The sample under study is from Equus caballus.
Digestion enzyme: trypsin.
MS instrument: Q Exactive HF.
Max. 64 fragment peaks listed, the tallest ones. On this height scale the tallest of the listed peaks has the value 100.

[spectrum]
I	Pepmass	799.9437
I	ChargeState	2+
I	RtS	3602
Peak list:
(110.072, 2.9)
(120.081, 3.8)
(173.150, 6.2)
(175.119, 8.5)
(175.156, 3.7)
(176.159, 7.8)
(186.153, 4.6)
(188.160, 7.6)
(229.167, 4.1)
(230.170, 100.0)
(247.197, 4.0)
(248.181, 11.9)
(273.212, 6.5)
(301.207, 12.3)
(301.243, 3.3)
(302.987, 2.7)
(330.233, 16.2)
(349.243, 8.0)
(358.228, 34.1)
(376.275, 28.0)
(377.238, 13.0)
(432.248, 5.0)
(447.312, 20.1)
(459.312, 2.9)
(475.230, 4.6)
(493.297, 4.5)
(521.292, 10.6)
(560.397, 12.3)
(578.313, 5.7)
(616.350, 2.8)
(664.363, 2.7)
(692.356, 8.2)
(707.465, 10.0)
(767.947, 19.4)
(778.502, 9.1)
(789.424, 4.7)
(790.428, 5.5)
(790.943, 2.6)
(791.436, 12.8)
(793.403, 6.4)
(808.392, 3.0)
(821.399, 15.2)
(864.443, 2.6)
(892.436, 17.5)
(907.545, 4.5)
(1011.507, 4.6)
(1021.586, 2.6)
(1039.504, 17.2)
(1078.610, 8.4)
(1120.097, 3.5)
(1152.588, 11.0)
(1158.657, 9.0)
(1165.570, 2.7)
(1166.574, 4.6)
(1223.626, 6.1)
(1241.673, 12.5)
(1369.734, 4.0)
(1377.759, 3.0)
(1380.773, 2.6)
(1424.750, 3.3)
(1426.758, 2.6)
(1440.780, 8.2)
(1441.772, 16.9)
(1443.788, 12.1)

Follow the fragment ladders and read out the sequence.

The precursor is at m/z 799.9437, its charge is 2+, and its neutral mass is 1597.873 Da.

y ions read from the C-terminal end; the starting point is water plus a proton (19.018):
y1 376.275: +357.257 = K(+229.16)
y2 447.312: +71.037 = A
y3 560.397: +113.085 = L/I
y4 707.465: +147.068 = F
y5 778.502: +71.037 = A
y6 907.545: +129.043 = E
y7 1021.586: +114.041 = N
y8 1078.610: +57.024 = G
y9 1241.673: +163.063 = Y
Mass difference, last y ion to MH+: 357.21 = Q with the terminal +229.16

The b series is read from the N-terminus and starts from a proton (1.007):
b1 358.228: +357.221 = Q with the terminal +229.16
b2 521.292: +163.064 = Y
b3 578.313: +57.021 = G
b4 692.356: +114.043 = N
b5 821.399: +129.043 = E
b6 892.436: +71.037 = A
b7 1039.504: +147.068 = F
b8 1152.588: +113.084 = L/I
b9 1223.626: +71.038 = A
The whole peptide (MH+ - H2O) lies 357.24 above the last b ion, matching K(+229.16)

So the match is (tmt)-QYGNEAFLAK(tmt), and its mass works out to 1597.887 Da. The masses do not tell L from I, so that choice is not read from the ladders.

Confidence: 99%
Peak annotations: 376.275 -> y1+, 447.312 -> y2+, 560.397 -> y3+, 707.465 -> y4+, 778.502 -> y5+, 907.545 -> y6+, 1021.586 -> y7+, 1078.610 -> y8+, 1241.673 -> y9+, 358.228 -> b1+, 521.292 -> b2+, 578.313 -> b3+, 692.356 -> b4+, 821.399 -> b5+, 892.436 -> b6+, 1039.504 -> b7+, 1152.588 -> b8+, 1223.626 -> b9+, 330.233 -> a1+, 493.297 -> a2+, 664.363 -> a4+, 793.403 -> a5+, 864.443 -> a6+, 1011.507 -> a7+, 790.943 -> prec-H2O++, 791.436 -> prec-NH3++, 120.081 -> immonium F, 230.170 -> cleaved tag